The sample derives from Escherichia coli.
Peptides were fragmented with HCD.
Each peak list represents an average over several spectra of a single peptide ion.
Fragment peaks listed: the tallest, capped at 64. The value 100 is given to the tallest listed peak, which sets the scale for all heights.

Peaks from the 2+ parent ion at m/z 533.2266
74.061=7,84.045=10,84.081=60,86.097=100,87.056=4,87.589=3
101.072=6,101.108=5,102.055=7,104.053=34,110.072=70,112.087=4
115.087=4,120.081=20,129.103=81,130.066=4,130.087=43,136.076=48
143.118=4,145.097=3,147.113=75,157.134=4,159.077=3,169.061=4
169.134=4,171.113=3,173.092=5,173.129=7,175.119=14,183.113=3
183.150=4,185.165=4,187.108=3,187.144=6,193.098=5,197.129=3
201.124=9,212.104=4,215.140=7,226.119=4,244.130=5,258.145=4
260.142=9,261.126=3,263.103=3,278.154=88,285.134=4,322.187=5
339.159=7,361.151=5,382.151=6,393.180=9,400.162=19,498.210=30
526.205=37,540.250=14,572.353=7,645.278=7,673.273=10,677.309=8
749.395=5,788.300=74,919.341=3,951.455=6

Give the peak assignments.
{"y1": 147.11, "y2": 278.15, "y3": 393.18, "y4": 540.25, "y5": 677.31, "y5^2": 339.16, "b2": 169.06, "b5": 526.21, "b6": 673.27, "b7": 788.30, "b8": 919.34, "y1-18": 129.10, "y1-17": 130.09, "y2-18": 260.14, "y2-17": 261.13, "a1": 84.05, "a5": 498.21, "a6": 645.28, "internal FD": 263.10, "internal HF": 285.13, "internal HFD": 400.16, "imm K-17": 84.08, "imm K": 101.11, "imm M": 104.05, "imm H": 110.07, "imm F": 120.08, "imm Y": 136.08}

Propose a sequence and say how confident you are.
Q(-17.03)GGYHFDMK
Probability: 0.99

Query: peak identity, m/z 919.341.
The ion b8 accounts for m/z 919.341: the first 8 residues (QGGYHFDM), charge 1+.

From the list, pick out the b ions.
b2, b5, b6, b7 and b8.

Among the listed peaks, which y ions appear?
y1, y2, y3, y4 and y5.